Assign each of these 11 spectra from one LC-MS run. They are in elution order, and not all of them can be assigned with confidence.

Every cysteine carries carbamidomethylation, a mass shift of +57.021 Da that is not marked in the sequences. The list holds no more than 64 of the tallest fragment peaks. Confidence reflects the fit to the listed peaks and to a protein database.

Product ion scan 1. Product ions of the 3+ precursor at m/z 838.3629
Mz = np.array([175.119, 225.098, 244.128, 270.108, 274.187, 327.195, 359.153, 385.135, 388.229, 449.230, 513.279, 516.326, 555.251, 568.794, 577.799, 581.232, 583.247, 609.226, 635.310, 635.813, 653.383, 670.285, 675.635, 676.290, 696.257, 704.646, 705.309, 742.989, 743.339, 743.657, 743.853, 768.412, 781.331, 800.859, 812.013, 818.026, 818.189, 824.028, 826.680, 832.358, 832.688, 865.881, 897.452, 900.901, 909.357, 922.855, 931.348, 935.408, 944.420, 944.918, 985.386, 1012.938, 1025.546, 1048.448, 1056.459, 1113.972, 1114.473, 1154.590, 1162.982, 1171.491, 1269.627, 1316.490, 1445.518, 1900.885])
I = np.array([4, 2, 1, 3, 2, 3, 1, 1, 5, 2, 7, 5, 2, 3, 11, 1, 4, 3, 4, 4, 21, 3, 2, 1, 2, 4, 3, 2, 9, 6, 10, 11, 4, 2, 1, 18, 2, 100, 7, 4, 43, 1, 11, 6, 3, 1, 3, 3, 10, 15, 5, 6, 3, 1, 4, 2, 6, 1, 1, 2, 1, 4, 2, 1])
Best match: (carb)-KDDSHSAEDSEDEKEDHKNVR (high)
Fragment matches: 175.119 = y1; 225.098 = internal-SH; 270.108 = b2-NH3; 274.187 = y2; 327.195 = y5 2+; 385.135 = b3-NH3; 388.229 = y3; 449.230 = y7 2+; 513.279 = y8 2+; 516.326 = y4; 568.794 = y9-H2O 2+; 577.799 = y9 2+; 609.226 = b5-NH3; 635.310 = y10 2+; 635.813 = y10 2+ 13C; 653.383 = y5; 696.257 = b6-NH3; 704.646 = y18 3+; 742.989 = y19 3+; 768.412 = y6; 781.331 = y20 3+; 800.859 = y13 2+; 832.358 = prec-H2O 3+; 832.688 = prec-NH3 3+; 897.452 = y7; 900.901 = y15 2+; 935.408 = y16-H2O 2+; 944.420 = y16 2+; 944.918 = y16 2+ 13C; 1012.938 = y17 2+; 1025.546 = y8; 1056.459 = y18 2+; 1113.972 = y19 2+; 1154.590 = y9; 1162.982 = y20-NH3 2+; 1171.491 = y20 2+; 1269.627 = y10

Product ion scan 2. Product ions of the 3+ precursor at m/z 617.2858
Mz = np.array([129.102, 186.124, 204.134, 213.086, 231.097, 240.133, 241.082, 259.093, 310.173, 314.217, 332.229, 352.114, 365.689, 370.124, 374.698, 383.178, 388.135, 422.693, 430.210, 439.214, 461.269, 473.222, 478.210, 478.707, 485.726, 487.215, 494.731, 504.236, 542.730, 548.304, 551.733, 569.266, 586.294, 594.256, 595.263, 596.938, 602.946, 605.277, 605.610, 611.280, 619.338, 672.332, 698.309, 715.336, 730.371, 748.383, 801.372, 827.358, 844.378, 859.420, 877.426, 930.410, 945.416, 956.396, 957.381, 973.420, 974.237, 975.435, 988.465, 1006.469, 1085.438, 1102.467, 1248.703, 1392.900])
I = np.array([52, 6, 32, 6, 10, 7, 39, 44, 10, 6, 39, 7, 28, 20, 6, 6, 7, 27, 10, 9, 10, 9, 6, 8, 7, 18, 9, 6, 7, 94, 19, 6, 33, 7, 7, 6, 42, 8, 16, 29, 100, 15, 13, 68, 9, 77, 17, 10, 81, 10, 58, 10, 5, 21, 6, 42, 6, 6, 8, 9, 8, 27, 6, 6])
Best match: (carb)-KREEEEEEEASEKGK (high)
Fragment matches: 129.102 = y1-H2O; 186.124 = y2-H2O; 204.134 = y2; 231.097 = internal-EE-CO; 241.082 = internal-EE-H2O; 259.093 = internal-EE; 310.173 = y6 2+; 314.217 = y3-H2O; 332.229 = y3; 365.689 = y7-H2O 2+; 370.124 = internal-EEE-H2O; 374.698 = y7 2+; 388.135 = internal-EEE; 422.693 = b6 2+; 430.210 = y8-H2O 2+; 439.214 = y8 2+; 461.269 = y4; 478.210 = b7-H2O 2+; 478.707 = b7-NH3 2+; 487.215 = b7 2+; 494.731 = y9-H2O 2+; 542.730 = b8-H2O 2+; 548.304 = y5; 551.733 = b8 2+; 569.266 = b4-NH3; 586.294 = b4; 611.280 = prec-H2O 3+; 619.338 = y6; 698.309 = b5-NH3; 715.336 = b5; 730.371 = y7-H2O; 748.383 = y7; 827.358 = b6-NH3; 844.378 = b6; 859.420 = y8-H2O; 877.426 = y8; 956.396 = b7-NH3; 973.420 = b7; 988.465 = y9-H2O; 1006.469 = y9; 1085.438 = b8-NH3; 1102.467 = b8

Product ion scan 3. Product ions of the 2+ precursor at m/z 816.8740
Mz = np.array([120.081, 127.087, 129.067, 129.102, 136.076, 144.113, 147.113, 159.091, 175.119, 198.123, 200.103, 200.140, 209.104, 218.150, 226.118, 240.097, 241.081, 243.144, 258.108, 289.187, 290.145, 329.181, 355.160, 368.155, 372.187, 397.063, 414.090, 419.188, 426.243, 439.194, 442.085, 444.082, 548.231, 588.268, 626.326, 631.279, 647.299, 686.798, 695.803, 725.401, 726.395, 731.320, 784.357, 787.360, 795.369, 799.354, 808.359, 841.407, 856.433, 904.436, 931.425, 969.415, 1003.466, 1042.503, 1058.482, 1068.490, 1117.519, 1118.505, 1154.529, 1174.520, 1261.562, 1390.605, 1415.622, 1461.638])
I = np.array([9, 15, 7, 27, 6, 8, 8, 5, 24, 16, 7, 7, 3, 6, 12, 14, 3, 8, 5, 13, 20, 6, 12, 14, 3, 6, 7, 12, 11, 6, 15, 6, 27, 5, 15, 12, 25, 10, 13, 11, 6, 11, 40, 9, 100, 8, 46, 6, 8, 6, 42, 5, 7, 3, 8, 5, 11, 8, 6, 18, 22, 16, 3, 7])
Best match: (carb)-KAESGWFHVEEDR (high)
Fragment matches: 120.081 = immonium F; 144.113 = a1; 159.091 = immonium W; 175.119 = y1; 226.118 = b2-NH3; 243.144 = b2; 290.145 = y2; 355.160 = b3-NH3; 372.187 = b3; 419.188 = y3; 548.231 = y4; 631.279 = y10 2+; 647.299 = y5; 686.798 = y11-H2O 2+; 695.803 = y11 2+; 731.320 = y12 2+; 784.357 = y6; 808.359 = prec-NH3 2+; 931.425 = y7; 969.415 = b8-NH3; 1068.490 = b9-NH3; 1174.520 = y9; 1261.562 = y10; 1390.605 = y11; 1461.638 = y12

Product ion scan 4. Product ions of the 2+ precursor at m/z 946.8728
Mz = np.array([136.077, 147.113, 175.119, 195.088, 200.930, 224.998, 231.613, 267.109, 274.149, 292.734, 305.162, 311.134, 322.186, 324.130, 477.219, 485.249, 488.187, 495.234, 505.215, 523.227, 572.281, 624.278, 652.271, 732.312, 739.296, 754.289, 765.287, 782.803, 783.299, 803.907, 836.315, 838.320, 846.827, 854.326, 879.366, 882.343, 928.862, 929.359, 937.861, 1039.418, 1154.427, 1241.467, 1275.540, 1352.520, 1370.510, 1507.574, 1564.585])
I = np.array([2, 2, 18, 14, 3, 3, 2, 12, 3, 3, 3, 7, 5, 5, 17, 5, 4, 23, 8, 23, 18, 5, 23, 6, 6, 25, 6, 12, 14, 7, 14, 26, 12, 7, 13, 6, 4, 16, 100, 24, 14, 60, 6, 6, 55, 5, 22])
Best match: EAQGHESDCFCSYFR (high)
Fragment matches: 136.077 = immonium Y; 175.119 = y1; 195.088 = internal-GH; 267.109 = internal-HE; 305.162 = y2-NH3; 311.134 = b3-H2O; 322.186 = y2; 324.130 = internal-GHE; 485.249 = y3; 505.215 = b5-H2O; 523.227 = b5; 572.281 = y4; 652.271 = b6; 732.312 = y5; 739.296 = b7; 754.289 = y11 2+; 782.803 = y12 2+; 783.299 = y12 2+ 13C; 836.315 = b8-H2O; 838.320 = y13-NH3 2+; 846.827 = y13 2+; 854.326 = b8; 879.366 = y6; 882.343 = y14 2+; 937.861 = prec-H2O 2+; 1039.418 = y7; 1154.427 = y8; 1241.467 = y9; 1352.520 = y10-H2O; 1370.510 = y10; 1507.574 = y11; 1564.585 = y12

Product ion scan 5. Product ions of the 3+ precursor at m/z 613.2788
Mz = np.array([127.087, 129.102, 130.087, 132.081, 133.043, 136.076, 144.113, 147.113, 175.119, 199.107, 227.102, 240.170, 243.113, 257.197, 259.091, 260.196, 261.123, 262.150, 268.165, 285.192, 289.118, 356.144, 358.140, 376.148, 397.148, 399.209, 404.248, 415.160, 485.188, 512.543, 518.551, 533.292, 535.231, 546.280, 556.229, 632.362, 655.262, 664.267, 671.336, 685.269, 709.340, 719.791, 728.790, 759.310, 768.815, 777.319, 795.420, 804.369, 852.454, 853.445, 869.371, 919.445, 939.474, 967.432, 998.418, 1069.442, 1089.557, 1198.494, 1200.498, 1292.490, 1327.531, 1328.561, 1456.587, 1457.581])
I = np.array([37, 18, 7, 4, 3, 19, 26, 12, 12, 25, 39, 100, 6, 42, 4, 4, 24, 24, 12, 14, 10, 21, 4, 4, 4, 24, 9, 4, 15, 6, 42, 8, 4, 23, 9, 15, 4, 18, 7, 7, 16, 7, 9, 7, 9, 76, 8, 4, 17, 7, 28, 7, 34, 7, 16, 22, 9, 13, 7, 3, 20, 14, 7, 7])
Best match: (carb)-KLPEEEAECYFHSR (high)
Fragment matches: 133.043 = immonium C(cam); 136.076 = immonium Y; 144.113 = a1; 175.119 = y1; 199.107 = internal-PE-CO; 227.102 = internal-PE; 257.197 = a2; 259.091 = internal-EE; 262.150 = y2; 268.165 = b2-NH3; 285.192 = b2; 356.144 = internal-PEE; 399.209 = y3; 485.188 = internal-PEEE; 518.551 = y12 3+; 535.231 = y8 2+; 546.280 = y4; 556.229 = b9-H2O 2+; 655.262 = y10-H2O 2+; 664.267 = y10 2+; 685.269 = internal-PEEEAE; 709.340 = y5; 719.791 = y11-H2O 2+; 728.790 = y11 2+; 768.815 = y12-NH3 2+; 777.319 = y12 2+; 869.371 = y6; 998.418 = y7; 1069.442 = y8; 1198.494 = y9; 1327.531 = y10; 1456.587 = y11; 1457.581 = y11 13C

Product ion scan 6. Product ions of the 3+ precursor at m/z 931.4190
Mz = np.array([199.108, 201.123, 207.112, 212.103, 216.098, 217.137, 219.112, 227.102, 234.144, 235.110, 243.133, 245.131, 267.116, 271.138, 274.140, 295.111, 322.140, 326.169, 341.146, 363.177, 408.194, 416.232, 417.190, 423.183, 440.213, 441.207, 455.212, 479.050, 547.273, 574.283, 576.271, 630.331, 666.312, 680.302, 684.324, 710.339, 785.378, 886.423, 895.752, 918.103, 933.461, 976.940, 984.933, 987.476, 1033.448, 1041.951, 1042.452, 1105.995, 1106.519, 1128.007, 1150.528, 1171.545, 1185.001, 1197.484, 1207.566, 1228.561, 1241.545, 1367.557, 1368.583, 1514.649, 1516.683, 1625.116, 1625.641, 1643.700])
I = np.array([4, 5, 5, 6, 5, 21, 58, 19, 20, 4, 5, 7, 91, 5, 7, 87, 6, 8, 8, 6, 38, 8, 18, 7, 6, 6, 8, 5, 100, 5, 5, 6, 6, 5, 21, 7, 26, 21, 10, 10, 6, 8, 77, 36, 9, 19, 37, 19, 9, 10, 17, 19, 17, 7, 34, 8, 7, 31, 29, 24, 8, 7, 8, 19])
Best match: YMIMK(carb)NPEVEFCGYTTTHPSESK (low) or (carb)-YMIMKNPEVEFCGYTTTHPSESK (low)
The peaks do not settle the modification site.
Fragment matches for the first candidate: 199.108 = internal-PE-CO; 212.103 = internal-NP; 217.137 = internal-MI-CO; 227.102 = internal-PE; 234.144 = y2; 245.131 = internal-MI; 267.116 = a2; 274.140 = y5 2+; 295.111 = b2; 322.140 = internal-GYT; 326.169 = internal-PEV; 341.146 = internal-NPE; 408.194 = b3; 416.232 = internal-IMK(carb); 417.190 = internal-MK(carb)N; 423.183 = internal-GYTT; 440.213 = internal-NPEV; 441.207 = internal-TTTH; 455.212 = internal-PEVE; 547.273 = y5; 666.312 = y6-H2O; 684.324 = y6; 710.339 = b5; 785.378 = y7; 886.423 = y8; 984.933 = y17 2+; 987.476 = y9; 1033.448 = b8-NH3; 1041.951 = y18 2+; 1042.452 = y18 2+ 13C; 1150.528 = y10; 1207.566 = y11; 1514.649 = y13; 1643.700 = y14

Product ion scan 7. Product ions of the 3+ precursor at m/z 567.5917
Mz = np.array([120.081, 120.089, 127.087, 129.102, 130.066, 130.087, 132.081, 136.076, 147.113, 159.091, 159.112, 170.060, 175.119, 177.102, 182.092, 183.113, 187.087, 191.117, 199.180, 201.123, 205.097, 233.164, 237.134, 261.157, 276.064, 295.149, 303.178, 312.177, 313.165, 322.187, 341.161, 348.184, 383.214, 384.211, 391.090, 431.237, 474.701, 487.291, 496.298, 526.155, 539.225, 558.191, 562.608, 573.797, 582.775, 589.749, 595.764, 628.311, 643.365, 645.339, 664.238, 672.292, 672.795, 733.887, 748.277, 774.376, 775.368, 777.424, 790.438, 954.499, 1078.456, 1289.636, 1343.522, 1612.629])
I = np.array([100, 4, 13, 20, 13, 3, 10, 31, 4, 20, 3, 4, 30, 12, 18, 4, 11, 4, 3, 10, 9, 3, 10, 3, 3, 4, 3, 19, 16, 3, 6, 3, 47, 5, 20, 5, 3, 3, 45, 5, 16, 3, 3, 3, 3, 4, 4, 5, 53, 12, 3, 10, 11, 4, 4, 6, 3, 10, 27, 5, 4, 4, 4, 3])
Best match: (carb)-KWCDDYFFIAHR (high)
Fragment matches: 120.081 = immonium F; 136.076 = immonium Y; 159.091 = immonium W; 175.119 = y1; 233.164 = internal-FI-CO; 261.157 = internal-FI; 276.064 = internal-CD; 295.149 = y2-NH3; 312.177 = y2; 322.187 = y5 2+; 341.161 = b2-NH3; 383.214 = y3; 391.090 = internal-CDD; 496.298 = y4; 643.365 = y5; 672.292 = y10 2+; 672.795 = y10 2+ 13C; 748.277 = b5; 790.438 = y6

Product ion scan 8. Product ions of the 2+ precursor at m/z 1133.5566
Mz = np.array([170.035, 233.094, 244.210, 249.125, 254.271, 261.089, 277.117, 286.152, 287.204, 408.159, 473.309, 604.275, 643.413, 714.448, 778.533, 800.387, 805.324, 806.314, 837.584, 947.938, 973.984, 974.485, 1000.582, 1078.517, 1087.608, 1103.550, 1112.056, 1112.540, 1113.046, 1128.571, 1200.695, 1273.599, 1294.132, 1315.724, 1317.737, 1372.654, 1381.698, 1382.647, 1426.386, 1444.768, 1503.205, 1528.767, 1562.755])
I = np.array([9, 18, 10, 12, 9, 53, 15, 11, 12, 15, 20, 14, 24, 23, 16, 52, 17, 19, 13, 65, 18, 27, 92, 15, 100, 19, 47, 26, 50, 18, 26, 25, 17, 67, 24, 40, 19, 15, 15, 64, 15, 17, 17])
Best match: MEFENK(carb)EDLSGTQAGLNVIK (fairly high) or (carb)-MEFENKEDLSGTQAGLNVIK (very low)
The peaks do not settle the modification site.
Fragment matches for the first candidate: 233.094 = a2; 249.125 = internal-EF-CO; 261.089 = b2; 277.117 = internal-EF; 286.152 = internal-NK(carb); 408.159 = b3; 473.309 = y4; 643.413 = y6; 714.448 = y7; 805.324 = b6-NH3; 1000.582 = y10; 1087.608 = y11; 1200.695 = y12; 1315.724 = y13; 1444.768 = y14

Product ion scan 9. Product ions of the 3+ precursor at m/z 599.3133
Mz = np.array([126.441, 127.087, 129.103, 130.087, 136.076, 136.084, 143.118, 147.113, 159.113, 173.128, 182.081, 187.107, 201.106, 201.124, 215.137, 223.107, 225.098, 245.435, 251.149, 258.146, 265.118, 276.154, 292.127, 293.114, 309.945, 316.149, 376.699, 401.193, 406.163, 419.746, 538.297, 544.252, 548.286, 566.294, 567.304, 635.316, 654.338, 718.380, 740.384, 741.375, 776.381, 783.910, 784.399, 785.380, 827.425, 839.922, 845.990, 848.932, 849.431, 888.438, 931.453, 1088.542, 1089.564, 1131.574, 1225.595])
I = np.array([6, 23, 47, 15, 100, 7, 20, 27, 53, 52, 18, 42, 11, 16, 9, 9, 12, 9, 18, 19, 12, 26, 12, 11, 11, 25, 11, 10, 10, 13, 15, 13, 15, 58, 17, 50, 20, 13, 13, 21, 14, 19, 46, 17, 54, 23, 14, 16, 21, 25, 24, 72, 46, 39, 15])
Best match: (carb)-VSDILHSIFSSYKEK (high)
Fragment matches: 129.103 = y1-H2O; 130.087 = y1-NH3; 136.076 = immonium Y; 147.113 = y1; 258.146 = y2-H2O; 276.154 = y2; 316.149 = internal-SDI; 567.304 = y4; 654.338 = y5; 741.375 = y6; 783.910 = y13 2+; 827.425 = y14 2+; 888.438 = y7; 1088.542 = y9; 1225.595 = y10

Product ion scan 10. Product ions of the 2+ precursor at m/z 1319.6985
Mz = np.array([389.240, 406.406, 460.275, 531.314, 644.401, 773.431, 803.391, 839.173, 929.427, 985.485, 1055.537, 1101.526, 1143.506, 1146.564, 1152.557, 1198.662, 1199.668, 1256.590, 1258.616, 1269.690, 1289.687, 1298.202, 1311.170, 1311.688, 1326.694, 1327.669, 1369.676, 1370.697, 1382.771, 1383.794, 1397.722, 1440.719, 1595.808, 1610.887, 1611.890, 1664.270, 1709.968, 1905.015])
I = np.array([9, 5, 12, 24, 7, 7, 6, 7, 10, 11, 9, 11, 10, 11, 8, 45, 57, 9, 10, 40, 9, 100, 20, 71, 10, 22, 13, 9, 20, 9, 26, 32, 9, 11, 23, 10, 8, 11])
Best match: (carb)-AAGGGSYKGHVDILAPTVQELAALEK (fairly high)
Fragment matches: 389.240 = y3; 460.275 = y4; 531.314 = y5; 644.401 = y6; 773.431 = y7; 929.427 = b10; 1143.506 = b12; 1198.662 = y11; 1199.668 = y11 13C; 1256.590 = b13; 1269.690 = y12; 1311.170 = prec-NH3 2+; 1369.676 = b14; 1382.771 = y13; 1440.719 = b15; 1610.887 = y15; 1709.968 = y16

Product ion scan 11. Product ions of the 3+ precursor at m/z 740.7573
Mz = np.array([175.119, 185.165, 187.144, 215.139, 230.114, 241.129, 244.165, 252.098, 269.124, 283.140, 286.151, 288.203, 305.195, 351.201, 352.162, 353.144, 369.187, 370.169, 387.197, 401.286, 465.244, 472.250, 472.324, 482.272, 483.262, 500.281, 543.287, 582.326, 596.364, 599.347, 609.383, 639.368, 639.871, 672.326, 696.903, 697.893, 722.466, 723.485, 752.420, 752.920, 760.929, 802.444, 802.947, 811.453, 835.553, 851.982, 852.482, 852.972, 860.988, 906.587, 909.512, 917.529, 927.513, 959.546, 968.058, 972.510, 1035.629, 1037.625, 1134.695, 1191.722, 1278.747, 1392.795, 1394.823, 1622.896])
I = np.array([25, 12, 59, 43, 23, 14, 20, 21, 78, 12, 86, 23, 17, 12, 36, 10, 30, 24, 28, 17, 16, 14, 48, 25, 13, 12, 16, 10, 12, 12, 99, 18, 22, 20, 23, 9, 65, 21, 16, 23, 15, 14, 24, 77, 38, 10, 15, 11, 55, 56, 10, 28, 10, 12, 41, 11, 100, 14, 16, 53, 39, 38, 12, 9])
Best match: (carb)-NKTLVTQNSGVEALIHAILR (high)
Fragment matches: 175.119 = y1; 187.144 = internal-TL-CO; 215.139 = internal-TL; 230.114 = internal-TQ; 269.124 = b2-NH3; 286.151 = b2; 288.203 = y2; 305.195 = y5 2+; 369.187 = b3-H2O; 370.169 = b3-NH3; 387.197 = b3; 401.286 = y3; 472.324 = y4; 482.272 = b4-H2O; 500.281 = b4; 582.326 = b5-NH3; 596.364 = y11 2+; 599.347 = b5; 609.383 = y5; 696.903 = y13 2+; 722.466 = y6; 752.420 = y14-NH3 2+; 752.920 = y14-NH3 2+ 13C; 760.929 = y14 2+; 802.444 = y15-H2O 2+; 802.947 = y15-NH3 2+; 811.453 = y15 2+; 835.553 = y7; 851.982 = y16-H2O 2+; 852.482 = y16-NH3 2+; 860.988 = y16 2+; 906.587 = y8; 917.529 = y17 2+; 959.546 = y18-NH3 2+; 968.058 = y18 2+; 1035.629 = y9; 1134.695 = y10; 1191.722 = y11; 1278.747 = y12; 1392.795 = y13

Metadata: Material from Homo sapiens was analysed. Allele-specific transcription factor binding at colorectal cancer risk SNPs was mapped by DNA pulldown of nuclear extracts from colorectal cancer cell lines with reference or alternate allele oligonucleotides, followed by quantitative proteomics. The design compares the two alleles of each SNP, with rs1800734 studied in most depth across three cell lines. Sample conditions: strain: LoVo. Proteins were cut into peptides with trypsin. Spectra were acquired by HCD fragmentation.